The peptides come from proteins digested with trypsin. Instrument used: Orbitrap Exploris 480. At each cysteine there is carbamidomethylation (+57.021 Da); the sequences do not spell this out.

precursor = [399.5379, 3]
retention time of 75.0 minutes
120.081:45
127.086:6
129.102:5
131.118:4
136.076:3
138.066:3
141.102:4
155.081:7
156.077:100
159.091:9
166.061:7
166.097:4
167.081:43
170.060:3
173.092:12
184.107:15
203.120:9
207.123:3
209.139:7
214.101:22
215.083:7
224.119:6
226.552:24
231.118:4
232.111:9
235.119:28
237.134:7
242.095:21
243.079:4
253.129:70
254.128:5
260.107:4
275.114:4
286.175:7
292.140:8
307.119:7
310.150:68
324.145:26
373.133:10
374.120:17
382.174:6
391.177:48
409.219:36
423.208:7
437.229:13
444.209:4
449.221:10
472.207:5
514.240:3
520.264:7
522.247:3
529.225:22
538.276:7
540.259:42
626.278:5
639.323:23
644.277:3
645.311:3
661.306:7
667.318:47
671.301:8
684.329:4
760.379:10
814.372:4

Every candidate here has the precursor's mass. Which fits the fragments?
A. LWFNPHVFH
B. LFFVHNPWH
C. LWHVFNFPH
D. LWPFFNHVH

Candidate C: LWHVFNFPH. Per candidate, the matched b and y ions number 2 for A, 1 for B, 7 for C and 2 for D.

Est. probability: 99%
Assigned peaks: imm(F) (120.081), y1-H2O (138.066), y1 (156.077), imm(W) (159.091), y2-H2O (235.119), y2 (253.129), y6+++ (254.128), b3 (437.229), y7++ (449.221), y4 (514.240), y5-NH3 (644.277), y5 (661.306), y6 (760.379)